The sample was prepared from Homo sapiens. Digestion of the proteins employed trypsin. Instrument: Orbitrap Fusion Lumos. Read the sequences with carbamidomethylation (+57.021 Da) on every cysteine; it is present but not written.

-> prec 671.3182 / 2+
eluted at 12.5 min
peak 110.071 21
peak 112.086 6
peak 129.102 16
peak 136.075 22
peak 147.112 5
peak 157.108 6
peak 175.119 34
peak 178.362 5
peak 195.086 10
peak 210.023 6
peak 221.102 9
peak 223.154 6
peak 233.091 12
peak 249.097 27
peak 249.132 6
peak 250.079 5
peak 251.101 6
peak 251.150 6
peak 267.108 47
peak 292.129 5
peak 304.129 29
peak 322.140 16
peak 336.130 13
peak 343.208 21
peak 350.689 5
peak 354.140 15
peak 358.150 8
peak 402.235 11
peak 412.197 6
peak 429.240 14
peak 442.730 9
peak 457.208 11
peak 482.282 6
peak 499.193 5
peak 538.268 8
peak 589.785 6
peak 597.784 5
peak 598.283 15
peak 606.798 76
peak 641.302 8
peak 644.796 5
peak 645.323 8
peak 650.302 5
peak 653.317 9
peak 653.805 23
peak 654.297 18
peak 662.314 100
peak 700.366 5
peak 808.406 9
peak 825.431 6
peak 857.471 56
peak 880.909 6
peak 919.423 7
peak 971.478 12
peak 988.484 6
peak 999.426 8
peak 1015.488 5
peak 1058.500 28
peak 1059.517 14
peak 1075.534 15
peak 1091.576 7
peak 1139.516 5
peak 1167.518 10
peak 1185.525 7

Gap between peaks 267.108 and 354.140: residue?
The spacing of 87.032 matches serine (S), whose residue mass is 87.032.

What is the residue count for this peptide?
It contains 10 residues.

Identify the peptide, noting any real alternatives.
EHSYYYRPAR (98%)

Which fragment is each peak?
{"110.071": "H immonium", "112.086": "R-NH3 immonium", "136.075": "Y immonium", "157.108": "y1-H2O", "175.119": "y1", "233.091": "int SY-H2O", "249.097": "b2-H2O", "251.101": "int SY", "267.108": "b2", "336.130": "b3-H2O", "343.208": "y3", "354.140": "b3", "482.282": "y4-NH3", "499.193": "b4-H2O", "538.268": "y8++", "598.283": "y9-NH3++", "606.798": "y9++", "662.314": "p-H2O++", "808.406": "y6-NH3", "825.431": "y6", "971.478": "y7-NH3", "999.426": "b7", "1058.500": "y8-NH3", "1075.534": "y8", "1139.516": "a9", "1167.518": "b9"}